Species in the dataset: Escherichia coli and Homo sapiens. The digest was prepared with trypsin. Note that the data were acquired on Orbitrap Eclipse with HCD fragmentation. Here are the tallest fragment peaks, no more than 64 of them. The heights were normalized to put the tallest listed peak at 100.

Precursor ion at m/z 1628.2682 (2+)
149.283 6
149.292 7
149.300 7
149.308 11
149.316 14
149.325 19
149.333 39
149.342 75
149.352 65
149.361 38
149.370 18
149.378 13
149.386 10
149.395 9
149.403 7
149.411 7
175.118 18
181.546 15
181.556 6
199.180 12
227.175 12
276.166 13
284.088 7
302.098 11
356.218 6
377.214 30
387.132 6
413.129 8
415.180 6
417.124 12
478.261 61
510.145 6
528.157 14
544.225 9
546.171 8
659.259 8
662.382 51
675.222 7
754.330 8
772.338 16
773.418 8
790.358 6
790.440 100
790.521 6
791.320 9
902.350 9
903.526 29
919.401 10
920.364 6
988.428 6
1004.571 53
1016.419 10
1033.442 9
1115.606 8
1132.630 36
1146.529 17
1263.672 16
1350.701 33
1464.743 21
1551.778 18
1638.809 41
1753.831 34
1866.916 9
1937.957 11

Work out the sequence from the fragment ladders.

Neutral mass 3254.522 Da (precursor m/z 1628.2682, 2+).

y ladder as read from the C-terminus, with water plus a proton (19.018) as the base:
y1 175.118: +156.100 = R
y2 276.166: +101.048 = T
y3 377.214: +101.048 = T
y4 478.261: +101.047 = T
y? 662.382: +184.121 = a gap, perhaps A + L/I
y? 790.440: +128.058 = Q
y? 903.526: +113.086 = L/I
y? 1004.571: +101.045 = T
y? 1132.630: +128.059 = Q
y? 1263.672: +131.042 = M
y? 1350.701: +87.029 = S
y? 1464.743: +114.042 = N
y? 1551.778: +87.035 = S
y? 1638.809: +87.031 = S
y? 1753.831: +115.022 = D
y? 1866.916: +113.085 = L/I
y? 1937.957: +71.041 = A
MH+ minus the last y ion: 1317.57 = a gap, not read here

The b-ion series, read from the N-terminus, with a start of 1.007 (one proton):
b2 227.175: +226.168 = tentatively L/I + L/I
b3 356.218: +129.043 = E
b? 772.338: +416.120 = a gap, not read here
b? 919.401: +147.063 = F
b? 1033.442: +114.041 = N
b? 1146.529: +113.087 = L/I

From b 1146.529, y 1937.957 and the neutral mass: 172.05 = a gap, perhaps D + G

These steps get as far as (226.168 Da)E(416.120 Da)FNL(172.05 Da)ALDSSNSMQTLQ(184.121 Da)TTTR, leaving the gaps open. Mass does not tell L from I, so L stands for either.

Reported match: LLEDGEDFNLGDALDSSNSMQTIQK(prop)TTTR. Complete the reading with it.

The gap of 226.168 is LL, calculated 226.168.
The gap of 416.120 is DGED, calculated 416.118.
The gap of 172.05 is GD, calculated 172.048.
The gap of 184.121 is K(prop), calculated 184.121.
The whole peptide comes to 3254.525 Da, against 3254.522 measured.

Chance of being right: 90%
Assigned peaks: 790.44: y6; 478.26: y4; 1004.57: y8; 662.38: y5; 1638.81: y14; 1132.63: y9; 1753.83: y15; 1350.70: y11; 377.21: y3; 903.53: y7; 1464.74: y12; 1551.78: y13; 175.12: y1; 1146.53: b10; 1263.67: y10; 772.34: b7; 276.17: y2; 417.12: int(DGED); 227.18: b2; 199.18: a2; 1937.96: y17; 302.10: int(EDG); 919.40: b8; 1016.42: b9-NH3; 1866.92: y16; 1033.44: b9; 754.33: b7-H2O; 773.42: y6-NH3; 1115.61: y9-NH3; 284.09: int(EDG-H2O); 415.18: int(LEDG); 356.22: b3